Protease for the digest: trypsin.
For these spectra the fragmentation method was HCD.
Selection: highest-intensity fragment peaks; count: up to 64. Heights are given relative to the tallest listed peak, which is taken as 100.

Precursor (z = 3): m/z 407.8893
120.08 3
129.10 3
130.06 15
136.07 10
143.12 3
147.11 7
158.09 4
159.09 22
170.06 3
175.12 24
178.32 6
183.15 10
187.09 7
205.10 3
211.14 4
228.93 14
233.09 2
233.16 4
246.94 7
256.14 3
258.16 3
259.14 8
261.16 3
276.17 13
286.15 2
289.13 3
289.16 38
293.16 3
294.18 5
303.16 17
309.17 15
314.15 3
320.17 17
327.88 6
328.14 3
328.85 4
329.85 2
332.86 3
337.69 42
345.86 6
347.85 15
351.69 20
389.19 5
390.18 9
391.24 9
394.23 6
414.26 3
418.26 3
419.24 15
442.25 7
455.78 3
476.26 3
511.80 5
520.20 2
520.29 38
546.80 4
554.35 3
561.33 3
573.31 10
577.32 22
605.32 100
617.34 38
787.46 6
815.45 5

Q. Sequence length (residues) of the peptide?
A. Peptide length = 9 residues.

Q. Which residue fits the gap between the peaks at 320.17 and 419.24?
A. The distance between the peaks is 99.07, which fits the residue mass of valine (V), 99.07.

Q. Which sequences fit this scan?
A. YRVWPIMTR - 99%

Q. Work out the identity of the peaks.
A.
b4 605.32
y4 520.29
y5 617.34
y1 175.12
imm W 159.09
a4 577.32
b5²⁺ 351.69
b2 320.17
b4²⁺ 303.16
b3 419.24
y5²⁺ 309.17
y2 276.17
imm Y 136.07
internal PI-CO 183.15
y3-NH3 390.18
a3 391.24
y2-NH3 259.14
internal RVW 442.25
a6 787.46
b6 815.45
y3-H2O 389.19
y1-NH3 158.09
internal PI 211.14
y2-H2O 258.16
internal MT-CO 205.10
internal VW 286.15
internal MT 233.09

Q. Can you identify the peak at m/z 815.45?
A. The peak at m/z 815.45 is the ion b6, which here means the first 6 residues (YRVWPI), charge 1+.

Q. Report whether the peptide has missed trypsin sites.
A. 1 missed, following R2.